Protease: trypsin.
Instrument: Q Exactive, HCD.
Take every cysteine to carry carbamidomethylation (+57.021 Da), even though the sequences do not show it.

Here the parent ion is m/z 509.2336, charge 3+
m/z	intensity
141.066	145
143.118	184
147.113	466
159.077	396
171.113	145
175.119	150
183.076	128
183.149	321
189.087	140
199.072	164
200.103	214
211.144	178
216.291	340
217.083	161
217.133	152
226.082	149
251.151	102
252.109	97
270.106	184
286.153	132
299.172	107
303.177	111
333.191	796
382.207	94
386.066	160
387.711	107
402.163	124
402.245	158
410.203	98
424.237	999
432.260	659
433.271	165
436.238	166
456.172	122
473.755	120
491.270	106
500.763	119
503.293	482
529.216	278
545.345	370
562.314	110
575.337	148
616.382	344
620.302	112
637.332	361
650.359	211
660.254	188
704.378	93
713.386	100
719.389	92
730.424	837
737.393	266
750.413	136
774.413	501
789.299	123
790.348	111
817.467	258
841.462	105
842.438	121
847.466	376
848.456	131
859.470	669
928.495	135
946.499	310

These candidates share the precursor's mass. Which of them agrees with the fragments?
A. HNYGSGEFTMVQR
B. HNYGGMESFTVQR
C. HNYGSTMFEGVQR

Best fit: B

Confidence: 99%
Fragment assignments:
mz,ion
175.119,y(1)
252.109,b(2)
286.153,y(2)-NH3
303.177,y(2)
402.245,y(3)
503.293,y(4)
529.216,b(5)
650.359,y(5)
660.254,b(6)
719.389,y(6)-H2O
737.393,y(6)
789.299,b(7)
Probably mixed in: ASENAIVWK [z=2] - y(1) 147.113, b(2) 159.077, y(2) 333.191, b(4) 402.163, y(3) 432.260, y(4) 545.345, y(5) 616.382, y(6) 730.424, y(7) 859.470, y(8) 946.499